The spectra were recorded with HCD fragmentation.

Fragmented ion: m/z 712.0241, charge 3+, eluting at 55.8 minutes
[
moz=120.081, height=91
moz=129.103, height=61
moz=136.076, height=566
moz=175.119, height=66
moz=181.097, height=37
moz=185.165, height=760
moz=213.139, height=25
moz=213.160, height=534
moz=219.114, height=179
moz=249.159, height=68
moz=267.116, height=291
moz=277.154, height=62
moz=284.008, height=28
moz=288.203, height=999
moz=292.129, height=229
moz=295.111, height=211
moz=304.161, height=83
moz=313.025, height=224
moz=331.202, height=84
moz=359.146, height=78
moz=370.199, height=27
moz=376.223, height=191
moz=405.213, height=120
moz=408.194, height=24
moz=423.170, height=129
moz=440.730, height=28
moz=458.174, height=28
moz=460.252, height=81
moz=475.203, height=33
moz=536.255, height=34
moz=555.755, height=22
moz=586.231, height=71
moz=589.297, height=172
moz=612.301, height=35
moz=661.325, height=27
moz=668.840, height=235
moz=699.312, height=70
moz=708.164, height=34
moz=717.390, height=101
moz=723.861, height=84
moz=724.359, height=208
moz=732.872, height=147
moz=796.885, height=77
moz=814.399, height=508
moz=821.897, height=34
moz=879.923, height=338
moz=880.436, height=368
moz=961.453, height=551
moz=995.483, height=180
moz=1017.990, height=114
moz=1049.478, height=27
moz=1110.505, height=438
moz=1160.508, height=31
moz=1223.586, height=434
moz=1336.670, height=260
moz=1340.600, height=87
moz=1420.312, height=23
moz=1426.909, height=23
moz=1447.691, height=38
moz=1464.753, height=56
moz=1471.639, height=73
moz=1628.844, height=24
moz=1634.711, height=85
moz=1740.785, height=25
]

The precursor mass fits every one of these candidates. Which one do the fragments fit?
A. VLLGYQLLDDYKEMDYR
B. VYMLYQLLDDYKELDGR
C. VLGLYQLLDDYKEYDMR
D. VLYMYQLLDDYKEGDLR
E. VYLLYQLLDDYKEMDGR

Answer: D (VLYMYQLLDDYKEGDLR). b and y ions matched: 4 for A, 17 for B, 4 for C, 20 for D and 4 for E.

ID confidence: almost certain, 99%
Fragment ions: 136.076 imm(Y), 175.119 y1, 185.165 a2, 213.160 b2, 249.159 internal LY-28, 267.116 internal YM-28, 277.154 internal LY, 288.203 y2, 292.129 internal YQ, 295.111 internal YM, 376.223 b3, 405.213 internal YQL, 408.194 internal LYM, 423.170 internal MYQ, 440.730 y7^2, 458.174 internal YMY, 460.252 y4, 536.255 internal MYQL, 555.755 y9^2, 586.231 internal YMYQ, 589.297 y5, 612.301 y10^2, 668.840 y11^2, 717.390 y6, 723.861 y12-18^2, 724.359 y12-17^2, 732.872 y12^2, 814.399 y13^2, 879.923 y14^2, 961.453 y15^2, 995.483 y8, 1017.990 y16^2, 1110.505 y9, 1223.586 y10, 1336.670 y11, 1447.691 y12-17